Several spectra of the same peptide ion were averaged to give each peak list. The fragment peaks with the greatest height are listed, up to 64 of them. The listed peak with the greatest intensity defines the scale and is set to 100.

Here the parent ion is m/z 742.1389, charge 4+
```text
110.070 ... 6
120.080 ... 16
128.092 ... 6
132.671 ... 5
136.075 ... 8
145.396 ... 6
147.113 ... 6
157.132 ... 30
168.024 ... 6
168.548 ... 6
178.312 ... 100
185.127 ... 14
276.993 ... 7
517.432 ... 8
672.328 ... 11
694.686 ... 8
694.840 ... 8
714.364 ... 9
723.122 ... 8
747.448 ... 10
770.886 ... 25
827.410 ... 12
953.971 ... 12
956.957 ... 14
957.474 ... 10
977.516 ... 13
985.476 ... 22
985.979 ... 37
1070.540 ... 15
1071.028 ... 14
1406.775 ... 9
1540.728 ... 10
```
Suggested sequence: AITDVVNIGIGGSDLGPYM(+15.99)VTEALRPYK, 90%
Explained intensity: 51%; Bond coverage: 9 of 27; From protein: Glucose-6-phosphate isomerase (pgi, P0A6T1); Residues: 146-173; Protein's organism: Escherichia coli; Order not fixed by the main ion series: A1-I2, T3-I8, G9-I10, G12-D14, G16-V20, T21-E22, A23-Y27
Peaks accounted for: 147.113 -> y1 +K, 747.448 -> y6, 977.516 -> y8 +TE, 1540.728 -> y13, 770.886 -> y13++, 827.410 -> y14++ +L, 956.957 -> y17++ +GSD, 985.476 -> y18++ +G, 1070.540 -> y20++ +GI, 185.127 -> b2 +AI, 157.132 -> a2, 136.075 -> imm. Y, 957.474 -> y17++ iso1, 985.979 -> y18++ iso1, 1071.028 -> y20++ iso1

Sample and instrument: Organism: Escherichia coli. Fragmentation by HCD.